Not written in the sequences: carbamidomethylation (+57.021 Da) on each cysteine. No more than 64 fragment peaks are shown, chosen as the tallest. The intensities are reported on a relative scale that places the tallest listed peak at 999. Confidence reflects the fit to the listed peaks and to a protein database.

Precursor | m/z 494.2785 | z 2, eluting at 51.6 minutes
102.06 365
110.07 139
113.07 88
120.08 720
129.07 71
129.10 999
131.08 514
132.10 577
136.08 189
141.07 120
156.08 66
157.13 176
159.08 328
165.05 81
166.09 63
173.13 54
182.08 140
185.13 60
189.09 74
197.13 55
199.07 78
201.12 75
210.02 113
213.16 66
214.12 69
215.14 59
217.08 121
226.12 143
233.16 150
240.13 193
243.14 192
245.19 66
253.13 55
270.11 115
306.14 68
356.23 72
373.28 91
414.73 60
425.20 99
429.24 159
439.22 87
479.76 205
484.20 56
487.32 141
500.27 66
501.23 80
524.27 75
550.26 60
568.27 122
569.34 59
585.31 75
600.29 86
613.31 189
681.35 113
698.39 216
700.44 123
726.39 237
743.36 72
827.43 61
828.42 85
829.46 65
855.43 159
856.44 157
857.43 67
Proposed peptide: ASENVNKLL - 0.99
PTMs: none | Chemical formula: C42H74N12O15 | Monoisotopic mass: 986.5397 Da | Mass error: +2.8 ppm | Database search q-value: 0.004 | Order not shown by the fragments: A1-S2, N4-V5
Assignments:
102.06  Imm-E
131.08  a2
132.10  y1
141.07  b2-H2O
159.08  b2
245.19  y2
270.11  b3-H2O
356.23  NKL internal
373.28  y3
484.20  b5-NH3
487.32  y4
501.23  b5
700.44  y6
743.36  b7
856.44  b8

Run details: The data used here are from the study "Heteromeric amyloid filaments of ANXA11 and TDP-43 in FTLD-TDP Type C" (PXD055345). Source species: Homo sapiens. Sample details: material: prefrontal cortex, sarkosyl-insoluble filament extract; clinical group: FTLD-TDP type C; extract: sarkosyl-insoluble, chymotrypsin digest; fraction: 1. Digestion: chymotrypsin. Acquired on Q Exactive Plus with HCD.